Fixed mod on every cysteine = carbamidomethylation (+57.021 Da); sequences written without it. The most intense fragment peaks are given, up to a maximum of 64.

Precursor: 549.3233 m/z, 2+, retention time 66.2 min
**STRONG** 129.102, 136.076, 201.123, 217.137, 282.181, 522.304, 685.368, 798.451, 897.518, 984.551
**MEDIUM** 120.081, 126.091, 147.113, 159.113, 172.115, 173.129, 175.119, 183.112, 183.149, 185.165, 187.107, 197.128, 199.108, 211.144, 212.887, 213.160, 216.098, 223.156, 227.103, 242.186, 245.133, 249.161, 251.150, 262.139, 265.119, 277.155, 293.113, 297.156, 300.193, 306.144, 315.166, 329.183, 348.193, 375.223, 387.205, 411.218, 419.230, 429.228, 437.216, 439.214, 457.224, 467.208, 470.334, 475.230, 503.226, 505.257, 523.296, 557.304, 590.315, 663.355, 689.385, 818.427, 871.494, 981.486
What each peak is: 120.081 -> Imm-F, 136.076 -> Imm-Y, 159.113 -> internal SV-CO, 173.129 -> a2, 175.119 -> y1, 183.112 -> b2-H2O, 185.165 -> internal VL-CO, 187.107 -> internal SV, 201.123 -> b2, 213.160 -> internal VL, 249.161 -> internal LY-CO, 277.155 -> internal LY, 282.181 -> b3-H2O, 300.193 -> b3, 348.193 -> internal SFL, 522.304 -> y4, 685.368 -> y5, 798.451 -> y6, 897.518 -> y7, 984.551 -> y8
Rank 1: ISVLYSFLR (99%)
Formula: C53H84N12O13; Monoisotopic mass: 1096.6281 Da; Precursor error: +3.6 ppm; Share of listed intensity explained: 51%; Backbone bonds with an ion: 6 of 8; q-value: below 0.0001; Protein: Probable ATP-dependent RNA helicase DDX10 (DDX10, Q13206); Protein positions: 301-309; Organism: Homo sapiens; Neutral mass: 1096.632 Da

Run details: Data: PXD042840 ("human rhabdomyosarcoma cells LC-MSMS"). The sample was obtained from Homo sapiens. Experimental condition: strain: RD cell line; EV-A71 strain H; material: cells; medium: DMEM with 2% FBS; treatment: EV-A71 infection + vehicle (PBS); dose: MOI 0.01; time: 24 h. Protease for the digest: trypsin. Run on Q Exactive HF, fragmented with HCD.